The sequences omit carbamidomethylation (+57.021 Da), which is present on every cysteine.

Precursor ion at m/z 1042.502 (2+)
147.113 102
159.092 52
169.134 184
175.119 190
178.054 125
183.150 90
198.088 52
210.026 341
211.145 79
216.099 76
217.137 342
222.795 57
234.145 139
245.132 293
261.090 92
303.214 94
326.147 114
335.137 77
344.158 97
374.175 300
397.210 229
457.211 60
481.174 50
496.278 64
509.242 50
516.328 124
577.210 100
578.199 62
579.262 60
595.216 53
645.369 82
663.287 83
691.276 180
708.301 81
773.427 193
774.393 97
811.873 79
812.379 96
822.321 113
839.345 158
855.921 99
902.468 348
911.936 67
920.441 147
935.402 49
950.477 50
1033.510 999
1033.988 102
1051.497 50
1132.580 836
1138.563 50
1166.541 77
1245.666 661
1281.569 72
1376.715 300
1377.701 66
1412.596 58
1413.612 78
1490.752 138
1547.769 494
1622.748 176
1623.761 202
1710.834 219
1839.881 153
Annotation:
m/z 175.119: y1
m/z 217.137: a2
m/z 245.132: b2
m/z 261.090: int(ME)
m/z 303.214: y2
m/z 335.137: int(YGN)
m/z 374.175: b3
m/z 481.174: int(MEYG)
m/z 516.328: y4
m/z 645.369: y5
m/z 691.276: b6-NH3
m/z 708.301: b6
m/z 773.427: y6
m/z 774.393: y13 2+
m/z 822.321: b7-NH3
m/z 839.345: b7
m/z 855.921: y14 2+
m/z 902.468: y7
m/z 911.936: y15-NH3 2+
m/z 920.441: y15 2+
m/z 935.402: b8-NH3
m/z 1033.510: y8
m/z 1033.988: p-NH3 2+
m/z 1051.497: b9
m/z 1132.580: y9
m/z 1245.666: y10
m/z 1376.715: y11
m/z 1490.752: y12
m/z 1547.769: y13
m/z 1710.834: y14
m/z 1839.881: y15
Best candidate: LMEYGNMLVMEQENVKR
How sure: near certain
Theoretical neutral mass: 2082.9901 Da; Share of listed intensity explained: 69%; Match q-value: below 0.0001; Stretches of unproven order: L1-M2, N14-V15

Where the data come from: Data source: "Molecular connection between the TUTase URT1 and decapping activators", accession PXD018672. The sample was sourced from Arabidopsis thaliana. Digestion was done with trypsin.